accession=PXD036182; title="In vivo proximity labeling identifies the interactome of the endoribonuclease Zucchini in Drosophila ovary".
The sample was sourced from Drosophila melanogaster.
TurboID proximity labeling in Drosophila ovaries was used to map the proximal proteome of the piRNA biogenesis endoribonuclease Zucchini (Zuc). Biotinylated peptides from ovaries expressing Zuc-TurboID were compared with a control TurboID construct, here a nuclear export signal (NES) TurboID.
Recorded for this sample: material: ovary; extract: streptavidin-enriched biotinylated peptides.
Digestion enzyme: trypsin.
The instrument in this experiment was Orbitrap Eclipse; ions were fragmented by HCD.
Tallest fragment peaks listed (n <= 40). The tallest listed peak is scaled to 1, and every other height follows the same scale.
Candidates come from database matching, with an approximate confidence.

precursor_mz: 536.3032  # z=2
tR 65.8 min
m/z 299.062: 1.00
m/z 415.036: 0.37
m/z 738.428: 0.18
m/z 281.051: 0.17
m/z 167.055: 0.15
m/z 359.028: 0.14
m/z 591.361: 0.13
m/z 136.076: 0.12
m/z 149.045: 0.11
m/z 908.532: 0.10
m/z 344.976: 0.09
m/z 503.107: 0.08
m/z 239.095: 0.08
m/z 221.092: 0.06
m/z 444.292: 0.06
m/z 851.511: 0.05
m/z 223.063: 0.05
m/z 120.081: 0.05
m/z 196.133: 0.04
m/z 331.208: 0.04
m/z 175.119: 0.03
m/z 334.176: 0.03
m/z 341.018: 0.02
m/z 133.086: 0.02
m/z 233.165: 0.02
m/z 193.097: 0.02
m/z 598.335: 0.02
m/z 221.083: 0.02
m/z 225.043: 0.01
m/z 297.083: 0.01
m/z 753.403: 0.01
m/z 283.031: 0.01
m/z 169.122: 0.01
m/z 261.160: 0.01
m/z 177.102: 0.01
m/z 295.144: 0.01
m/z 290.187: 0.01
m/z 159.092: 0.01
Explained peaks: 175.12 y1 +R; 331.21 y3 +GV; 444.29 y4 +L; 591.36 y5 +F; 738.43 y6 +F; 851.51 y7 +L; 908.53 y8 +G; 221.09 b2 +YG; 334.18 b3 +L; 193.10 a2; 120.08 F immonium; 136.08 Y immonium
Suggested sequence: YGLFFLGVR
Confidence: 99%
PTMs: none; Molecular formula: C54H78N12O11; Precursor mass error: +0.5 ppm; Intensity explained: 26%; Bond coverage: 7 of 8; Protein's organism: Drosophila melanogaster; Residues whose order the peaks leave open: G7-V8